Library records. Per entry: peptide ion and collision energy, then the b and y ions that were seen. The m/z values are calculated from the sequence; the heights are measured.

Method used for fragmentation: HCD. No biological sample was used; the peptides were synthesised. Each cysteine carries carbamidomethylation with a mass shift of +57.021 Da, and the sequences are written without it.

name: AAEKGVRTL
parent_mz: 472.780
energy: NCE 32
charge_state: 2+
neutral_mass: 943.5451
mass_to_charge: [132.102,143.081,233.150,272.124,337.221,356.709,389.251,401.743,407.233,437.261,457.241,488.319,545.341,673.436,802.478,873.515]
relInt: [2,26,2,4,19,4,7,9,3,25,2,7,100,47,30,4]
ann: ["y1","b2","y2","b3","y6++","b7++","y3","y7++","b8++","y8++","b5","y4","y5","y6","y7","y8"]

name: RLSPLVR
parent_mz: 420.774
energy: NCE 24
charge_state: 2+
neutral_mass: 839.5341
mass_to_charge: [175.119,227.642,270.192,284.184,333.719,357.224,484.324,567.361,571.356,666.430,684.440]
relInt: [100,4,4,4,4,8,12,61,24,88,39]
ann: ["y1","b4++","b2","b5++","b6++","b3","y4","b5","y5","b6","y6"]

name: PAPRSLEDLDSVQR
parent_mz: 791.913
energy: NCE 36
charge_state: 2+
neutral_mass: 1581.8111
mass_to_charge: [169.097,175.119,303.178,422.251,489.278,547.777,591.293,604.305,707.868,717.389,743.386,751.410,832.416,866.437,961.458,979.521,1074.543,1094.548,1161.575,1181.580,1280.648,1408.707]
relInt: [13,40,4,10,100,10,7,7,22,48,7,12,13,52,13,7,9,62,28,9,6,6]
ann: ["b2","y1","y2","b4","y4","b10++","b11++","y5","y12++","y6","y13++","b7","y7","b8","y8","b9","y9","b10","y10","b11","b12","b13"]

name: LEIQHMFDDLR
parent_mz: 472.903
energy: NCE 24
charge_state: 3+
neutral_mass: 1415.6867
mass_to_charge: [175.119,243.134,288.203,311.171,398.687,403.230,467.216,518.257,531.245,565.253,587.787,621.336,652.309,665.325,752.376,796.366,933.425,1061.483]
relInt: [2,39,51,3,1,6,33,8,11,2,100,4,73,17,1,15,18,1]
ann: ["y1","b2","y2","b5++","y6++","y3","y7++","y4","y8++","b9++","y9++","b5","y10++","y5","b6","y6","y7","y8"]

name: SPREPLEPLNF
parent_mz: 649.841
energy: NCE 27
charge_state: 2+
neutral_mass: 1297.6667
mass_to_charge: [166.086,280.129,341.193,393.213,405.211,453.738,470.236,490.266,510.280,567.301,619.309,680.373,809.415,906.468,1019.552,1133.595]
relInt: [7,34,3,2,5,35,5,37,9,12,2,14,100,2,31,3]
ann: ["y1","y2","b3","y3","b7++","b8++","b4","y4","b9++","b10++","y5","b6","b7","b8","b9","b10"]

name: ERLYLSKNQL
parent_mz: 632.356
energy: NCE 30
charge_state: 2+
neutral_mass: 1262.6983
mass_to_charge: [132.102,260.160,286.151,374.203,399.235,445.758,502.298,502.780,562.298,566.809,567.835,589.330,675.382,702.414,762.414,890.509,1004.552]
relInt: [3,30,20,26,16,6,21,41,36,98,34,27,91,12,56,100,46]
ann: ["y1","y2","b2","y3","b3","b7++","y4","b8++","b4","b9++","y9++","y5","b5","y6","b6","b7","b8"]

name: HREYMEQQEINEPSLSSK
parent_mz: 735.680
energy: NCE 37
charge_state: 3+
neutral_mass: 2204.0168
mass_to_charge: [147.113,212.109,234.145,293.640,294.167,321.177,359.160,423.210,423.682,434.261,487.711,521.293,551.740,586.273,616.262,618.346,672.804,717.314,729.825,747.388,794.346,846.356,861.431,974.415,1102.474,1231.516,1344.600]
relInt: [9,5,16,17,14,38,13,11,33,15,44,12,25,28,17,100,1,34,1,10,1,61,26,30,8,13,2]
ann: ["y1","b3++","y2","b4++","b2","y3","b5++","b3","b6++","y4","b7++","y5","b8++","b4","b9++","y6","b10++","b5","b11++","y7","b12++","b6","y8","b7","b8","b9","b10"]

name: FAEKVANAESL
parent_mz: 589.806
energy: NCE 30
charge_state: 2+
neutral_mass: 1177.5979
mass_to_charge: [132.102,219.113,219.134,348.155,380.703,416.222,476.250,480.743,575.319,646.356,760.399,831.436,960.500,1031.537,1047.510]
relInt: [58,27,100,5,5,6,8,6,15,19,15,24,28,5,12]
ann: ["y1","b2","y2","b3","b7++","b8++","b4","b9++","b5","b6","b7","b8","y9","y10","b10"]

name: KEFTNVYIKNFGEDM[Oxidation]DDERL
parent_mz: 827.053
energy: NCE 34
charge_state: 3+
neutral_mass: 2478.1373
mass_to_charge: [258.145,288.203,405.213,417.246,506.261,532.273,619.332,620.304,647.299,719.372,721.377,742.820,794.335,880.893,882.436,909.362,995.520,1095.426,1242.494,1356.537,1484.632]
relInt: [14,18,14,100,4,32,8,12,10,32,4,12,12,4,22,14,16,24,10,8,2]
ann: ["b2","y2","b3","y3","b4","y4","b10++","b5","y5","b6","b12++","y12++","y6","y14++","b7","y7","b8","y9","y10","y11","y12"]